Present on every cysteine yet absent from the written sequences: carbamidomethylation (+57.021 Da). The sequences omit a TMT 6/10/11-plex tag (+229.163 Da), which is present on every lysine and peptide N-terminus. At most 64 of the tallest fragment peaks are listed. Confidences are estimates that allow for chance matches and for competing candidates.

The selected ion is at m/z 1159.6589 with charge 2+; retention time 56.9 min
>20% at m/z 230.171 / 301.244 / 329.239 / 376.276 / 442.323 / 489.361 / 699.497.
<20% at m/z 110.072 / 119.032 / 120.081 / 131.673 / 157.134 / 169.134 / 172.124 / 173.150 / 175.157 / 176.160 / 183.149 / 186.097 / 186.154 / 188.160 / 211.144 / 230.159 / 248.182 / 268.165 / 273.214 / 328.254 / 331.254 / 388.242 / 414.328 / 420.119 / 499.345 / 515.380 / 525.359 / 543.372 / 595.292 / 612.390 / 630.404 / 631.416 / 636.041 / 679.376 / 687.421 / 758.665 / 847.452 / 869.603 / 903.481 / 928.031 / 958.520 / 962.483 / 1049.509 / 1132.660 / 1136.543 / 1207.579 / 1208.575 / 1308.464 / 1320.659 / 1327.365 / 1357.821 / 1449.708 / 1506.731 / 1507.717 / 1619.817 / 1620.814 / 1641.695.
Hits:
- VLTSGCDSSALEGLPLIK: 0.99
Calculated monoisotopic mass: 2317.2969 Da | Error: +2.7 ppm | Explained intensity: 83% | Bond coverage: 16 of 17 | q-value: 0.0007 | Neutral mass: 2317.303 Da
What each peak is: 183.149: int LP-CO, 211.144: int LP, 230.171: tag ion, 268.165: int GLP, 301.244: a(1), 329.239: b(1), 376.276: y(1), 414.328: a(2), 420.119: int SGCD, 442.323: b(2), 489.361: y(2), 515.380: a(3), 525.359: b(3)-H2O, 543.372: b(3), 612.390: b(4)-H2O, 630.404: b(4), 687.421: b(5), 699.497: y(4), 847.452: b(6), 869.603: y(6), 962.483: b(7), 1049.509: b(8), 1136.543: b(9), 1207.579: b(10), 1208.575: b(10) 13C, 1320.659: b(11), 1449.708: b(12), 1506.731: b(13), 1619.817: b(14), 1620.814: b(14) 13C

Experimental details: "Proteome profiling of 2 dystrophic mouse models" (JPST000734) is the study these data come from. The material is from Mus musculus. Digestion enzyme: trypsin. Mass spectrometer: Q Exactive. Fragmentation method: HCD.